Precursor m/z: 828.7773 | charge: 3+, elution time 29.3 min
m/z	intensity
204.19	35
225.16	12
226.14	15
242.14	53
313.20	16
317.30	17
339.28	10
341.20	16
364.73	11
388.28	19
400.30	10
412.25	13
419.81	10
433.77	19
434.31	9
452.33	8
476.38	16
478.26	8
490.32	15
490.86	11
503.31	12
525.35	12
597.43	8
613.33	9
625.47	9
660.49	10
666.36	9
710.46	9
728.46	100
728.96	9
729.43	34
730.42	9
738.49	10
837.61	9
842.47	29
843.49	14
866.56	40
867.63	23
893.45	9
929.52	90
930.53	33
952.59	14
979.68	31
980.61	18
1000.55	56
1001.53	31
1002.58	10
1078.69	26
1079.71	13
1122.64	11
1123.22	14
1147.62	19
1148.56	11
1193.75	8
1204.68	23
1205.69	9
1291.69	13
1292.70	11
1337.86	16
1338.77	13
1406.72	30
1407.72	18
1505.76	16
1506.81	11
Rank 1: IQASKPQIIVDSGFASNPQDALGK
Est. probability: 0.99
Mods: none
Elemental formula: C109H178N30O36
Mass error: +3.2 ppm
Intensity explained: 74%
Neutral mass: 2483.310 Da
Residues the ladder does not order: I1-Q2, K5-P6, Q7-I8, P18-Q19, G23-K24
Peak labels:
y2: 204.19
b2-NH3: 225.16
b2: 242.14
b3: 313.20
y3: 317.30
y7(2+): 364.73
y4: 388.28
b4: 400.30
b8(2+): 433.77
b9(2+): 490.32
y5: 503.31
b11(2+) or a6: 597.43
y6-H2O: 613.33
b6: 625.47
b13-H2O(2+): 660.49
y7-H2O: 710.46
y7: 728.46
y8: 842.47
y8 isotope: 843.49
b8 or y17(2+): 866.56
y9: 929.52
b9: 979.68
b9 isotope: 980.61
y10: 1000.55
y10 isotope: 1001.53
b10: 1078.69
b10 isotope: 1079.71
y11: 1147.62
y11 isotope: 1148.56
b11: 1193.75
y12: 1204.68
y12 isotope: 1205.69
y13: 1291.69
y13 isotope: 1292.70
b13: 1337.86
b13 isotope: 1338.77
y14: 1406.72
y14 isotope: 1407.72
y15: 1505.76
y15 isotope: 1506.81

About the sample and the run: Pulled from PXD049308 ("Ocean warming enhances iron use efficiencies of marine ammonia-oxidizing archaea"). Sample species: Nitrosopumilus maritimus SCM1. Mid-exponential cells; proteins extracted by modified bead-beating method, trypsin digested; LC-MS/MS on Dionex nanoLC coupled to Thermo Orbitrap Fusion. Conditions of this sample: strain: SCM1; material: whole cells; medium: trace metal clean medium with 1 mM ammonia. The sample was digested using trypsin. Instrument | Orbitrap Fusion. Fragments were measured at unit resolution, so match them within 0.5 m/z.